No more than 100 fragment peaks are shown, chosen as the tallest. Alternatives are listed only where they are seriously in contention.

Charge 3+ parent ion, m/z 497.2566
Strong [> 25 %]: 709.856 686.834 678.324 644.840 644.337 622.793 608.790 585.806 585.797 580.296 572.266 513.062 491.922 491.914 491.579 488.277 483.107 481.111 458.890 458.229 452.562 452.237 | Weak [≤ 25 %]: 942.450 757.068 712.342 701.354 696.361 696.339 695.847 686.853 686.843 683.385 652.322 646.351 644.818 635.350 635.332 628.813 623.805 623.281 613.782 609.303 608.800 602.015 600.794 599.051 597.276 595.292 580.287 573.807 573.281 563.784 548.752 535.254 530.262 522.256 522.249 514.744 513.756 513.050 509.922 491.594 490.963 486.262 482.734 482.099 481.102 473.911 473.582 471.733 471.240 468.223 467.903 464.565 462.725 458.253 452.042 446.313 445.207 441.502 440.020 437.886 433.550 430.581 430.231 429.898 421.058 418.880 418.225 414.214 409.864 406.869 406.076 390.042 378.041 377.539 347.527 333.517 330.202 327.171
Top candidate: AMKQRYYSDTKV
How sure: confident
Calculated monoisotopic mass: 1488.7395 Da
Precursor mass error: +5.7 ppm
Bond coverage: 9 of 11
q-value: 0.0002
From protein: Electron transfer flavoprotein regulatory factor 1 (Etfrf1, Q91V16)
Organism: Mus musculus
Residues the ladder does not order: Q4-Y6
Fragment matches:
mz,ion
712.342,y6
580.287,y9^2 +QRY
644.337,y10^2 +K
709.856,y11^2 +M
471.240,b7^2
514.744,b8^2 +S
572.266,b9^2 +D
622.793,b10^2 +T
686.834,b11^2 +K
330.202,y3-NH3
635.332,y10-H2O^2
701.354,y11-NH3^2
462.725,b7-NH3^2
613.782,b10-H2O^2
678.324,b11-NH3^2
491.579,prec-NH3^3
491.914,prec-NH3^3+i
644.840,y10^2+i

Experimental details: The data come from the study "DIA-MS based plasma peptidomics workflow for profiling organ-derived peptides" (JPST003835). Sample source (organism): Mus musculus. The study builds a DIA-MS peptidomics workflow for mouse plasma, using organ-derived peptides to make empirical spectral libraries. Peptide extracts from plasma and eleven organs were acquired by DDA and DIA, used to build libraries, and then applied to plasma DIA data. Experimental condition: material: liver; extract: endogenous peptide extract. Take into account that no protease digestion was applied to these peptides. For these measurements the instrument was timsTOF HT.